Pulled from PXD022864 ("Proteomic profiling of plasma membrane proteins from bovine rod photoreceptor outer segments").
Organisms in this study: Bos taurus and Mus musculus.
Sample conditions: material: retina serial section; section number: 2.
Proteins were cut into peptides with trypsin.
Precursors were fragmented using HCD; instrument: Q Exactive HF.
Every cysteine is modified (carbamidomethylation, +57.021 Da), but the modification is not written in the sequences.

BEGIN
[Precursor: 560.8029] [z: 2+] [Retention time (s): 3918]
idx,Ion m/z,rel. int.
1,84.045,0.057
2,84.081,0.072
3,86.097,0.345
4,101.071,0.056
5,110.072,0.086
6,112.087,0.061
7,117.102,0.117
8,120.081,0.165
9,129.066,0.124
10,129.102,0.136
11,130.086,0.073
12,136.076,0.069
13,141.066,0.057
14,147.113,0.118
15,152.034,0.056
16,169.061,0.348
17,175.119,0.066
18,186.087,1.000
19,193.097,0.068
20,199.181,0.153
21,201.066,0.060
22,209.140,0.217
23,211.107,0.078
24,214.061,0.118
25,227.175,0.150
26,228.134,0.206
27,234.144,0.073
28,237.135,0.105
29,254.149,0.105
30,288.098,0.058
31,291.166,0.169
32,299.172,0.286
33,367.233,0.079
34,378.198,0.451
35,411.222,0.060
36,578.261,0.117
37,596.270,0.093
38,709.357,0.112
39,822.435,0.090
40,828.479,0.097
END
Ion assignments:
| m/z | ion |
|---|---|
| 186.087 | b2 |
| 378.198 | y4 |
| 169.061 | b2-NH3 |
| 86.097 | imm L/I |
| 299.172 | b3 |
| 291.166 | y3 |
| 199.181 | int IL-CO |
| 227.175 | int IL |
| 129.102 | y1-H2O |
| 147.113 | y1 |
| 578.261 | y5-H2O |
| 709.357 | y6 |
| 596.270 | y5 |
| 822.435 | y7 |
| 234.144 | y2 |
| 130.086 | y1-NH3 |
| 84.081 | imm K-NH3 |
| 84.045 | imm Q-NH3 |
| 101.071 | imm Q |
Call: GQILLW[Dioxidation]SGSK (highly likely, 90%)
Modified residues: dioxidation on W6; Formula: C50H81N13O16; Precursor mass error: -1.0 ppm; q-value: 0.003; Precursor neutral mass: 1119.591 Da